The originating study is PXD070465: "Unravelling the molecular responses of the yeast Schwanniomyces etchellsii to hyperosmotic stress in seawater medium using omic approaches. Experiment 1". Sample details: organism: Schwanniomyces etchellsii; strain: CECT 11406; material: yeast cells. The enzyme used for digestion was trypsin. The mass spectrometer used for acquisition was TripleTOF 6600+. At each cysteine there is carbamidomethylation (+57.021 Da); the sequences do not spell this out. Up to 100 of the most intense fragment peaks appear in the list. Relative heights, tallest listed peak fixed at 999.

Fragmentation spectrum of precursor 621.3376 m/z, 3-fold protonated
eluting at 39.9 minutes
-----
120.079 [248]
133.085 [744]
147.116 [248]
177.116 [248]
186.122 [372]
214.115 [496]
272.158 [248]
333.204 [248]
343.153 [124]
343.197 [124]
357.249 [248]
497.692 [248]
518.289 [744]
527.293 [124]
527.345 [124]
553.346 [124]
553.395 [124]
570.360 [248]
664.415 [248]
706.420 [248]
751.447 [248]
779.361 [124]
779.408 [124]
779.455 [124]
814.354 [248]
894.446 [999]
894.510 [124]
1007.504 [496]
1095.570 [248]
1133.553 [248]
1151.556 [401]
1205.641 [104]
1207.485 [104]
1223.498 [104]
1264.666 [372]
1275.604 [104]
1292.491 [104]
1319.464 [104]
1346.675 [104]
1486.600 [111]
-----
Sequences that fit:
#1 NVASLLLGSLDNFGQVSK - high
PTMs: none | Chemical formula: C82H136N22O27 | Mass error: -1.9 ppm | Matched intensity: 52% | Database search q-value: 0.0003 | Measured neutral mass: 1860.991 Da | Order taken from the database: N1-V2, A3-L6, G8-S9, N12-F13, G14-Q15, V16-K18
Interpreted peaks: y3 = 333.204; y5 = 518.289; y7 = 779.408; y8 = 894.446; y9 = 1007.504; y11 = 1151.556; y12 = 1264.666; b2 = 214.115; y11-H2O = 1133.553; b8-NH3 = 751.447; a2 = 186.122; internal ASL = 272.158; imm(F) = 120.079